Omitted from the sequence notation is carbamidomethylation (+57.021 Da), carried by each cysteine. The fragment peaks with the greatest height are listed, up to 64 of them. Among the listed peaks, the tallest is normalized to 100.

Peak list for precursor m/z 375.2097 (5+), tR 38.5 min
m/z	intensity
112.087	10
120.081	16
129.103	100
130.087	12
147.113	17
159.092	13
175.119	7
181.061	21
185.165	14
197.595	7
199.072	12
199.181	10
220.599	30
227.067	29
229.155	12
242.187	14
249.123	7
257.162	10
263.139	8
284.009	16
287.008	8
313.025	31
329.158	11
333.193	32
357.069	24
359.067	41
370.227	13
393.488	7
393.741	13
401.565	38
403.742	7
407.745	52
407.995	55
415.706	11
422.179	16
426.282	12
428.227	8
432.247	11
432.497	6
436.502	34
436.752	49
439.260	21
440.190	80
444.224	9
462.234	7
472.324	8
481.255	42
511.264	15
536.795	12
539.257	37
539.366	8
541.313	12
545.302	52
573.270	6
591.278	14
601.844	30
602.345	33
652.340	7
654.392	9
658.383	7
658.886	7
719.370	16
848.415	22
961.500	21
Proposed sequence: EDGRVILKIEKEEWK (confidence 99%)
Elemental formula: C84H138N22O26 | Monoisotopic mass: 1871.0153 Da | Mass error: -1.7 ppm | Intensity explained: 57% | Measured neutral mass: 1871.012 Da | Residues whose order the peaks leave open: E1-V5
Assignments: 147.11: y1 +K, 333.19: y2 +W, 462.23: y3 +E, 591.28: y4 +E, 719.37: y5 +K, 848.42: y6 +E, 961.50: y7 +I, 481.26: y7++, 545.30: y8++ +K, 601.84: y9++ +L, 401.57: y9+++, 658.38: y10++ +I, 439.26: y10+++, 129.10: y1-H2O, 130.09: y1-NH3, 444.22: y3-H2O, 573.27: y4-H2O, 415.71: y6-H2O++, 227.07: b2-H2O, 440.19: b4-H2O, 220.60: b4-H2O++, 539.26: b5-H2O, 652.34: b6-H2O, 242.19: int. LK, 329.16: int. DGR, 426.28: int. GRVI, 428.23: int. DGRV, 112.09: imm. R-NH3, 159.09: imm. W, 602.35: y9++ M+1, 658.89: y10++ M+1

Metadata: The sample was prepared from Homo sapiens. The proteins underwent trypsin digestion. Fragmentation technique: HCD.